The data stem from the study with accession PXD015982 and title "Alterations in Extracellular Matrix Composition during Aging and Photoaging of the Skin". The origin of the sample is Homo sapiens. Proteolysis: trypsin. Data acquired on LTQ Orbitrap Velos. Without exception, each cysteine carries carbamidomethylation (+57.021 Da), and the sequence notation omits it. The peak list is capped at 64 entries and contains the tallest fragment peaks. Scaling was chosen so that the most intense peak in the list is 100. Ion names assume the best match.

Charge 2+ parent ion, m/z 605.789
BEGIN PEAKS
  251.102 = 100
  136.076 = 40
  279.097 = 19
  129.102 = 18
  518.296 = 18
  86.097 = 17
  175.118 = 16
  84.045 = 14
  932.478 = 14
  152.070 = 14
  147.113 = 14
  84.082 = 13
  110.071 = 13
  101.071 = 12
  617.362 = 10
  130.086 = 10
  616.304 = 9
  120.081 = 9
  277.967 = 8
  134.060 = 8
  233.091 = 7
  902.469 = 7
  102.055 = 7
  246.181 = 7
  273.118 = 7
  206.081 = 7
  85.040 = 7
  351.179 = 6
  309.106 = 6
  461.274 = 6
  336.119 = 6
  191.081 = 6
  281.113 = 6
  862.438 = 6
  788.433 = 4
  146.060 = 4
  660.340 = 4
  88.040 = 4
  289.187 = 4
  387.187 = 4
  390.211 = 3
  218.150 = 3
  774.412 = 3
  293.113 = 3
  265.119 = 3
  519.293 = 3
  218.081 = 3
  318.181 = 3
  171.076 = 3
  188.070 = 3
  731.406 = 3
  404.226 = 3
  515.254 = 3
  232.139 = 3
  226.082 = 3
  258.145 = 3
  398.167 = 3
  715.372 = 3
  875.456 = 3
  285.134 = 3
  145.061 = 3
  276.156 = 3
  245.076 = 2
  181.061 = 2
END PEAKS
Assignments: 84.045 is imm(Q-NH3); 84.082 is imm(K-NH3); 88.040 is a1; 101.071 is imm(Q); 129.102 is y1-H2O; 130.086 is y1-NH3; 136.076 is imm(Y); 145.061 is int(GS); 147.113 is y1; 246.181 is y2; 251.102 is a2; 273.118 is int(GSQ); 279.097 is b2; 336.119 is b3; 461.274 is y4; 518.296 is y5; 617.362 is y6; 731.406 is y7; 788.433 is y8; 875.456 is y9; 932.478 is y10
Sequences that fit:
1. DYGSGNVGSQVK (0.99)
Modified residues: none; Matched intensity: 58%; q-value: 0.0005; Protein's organism: Homo sapiens; Precursor neutral mass: 1209.563 Da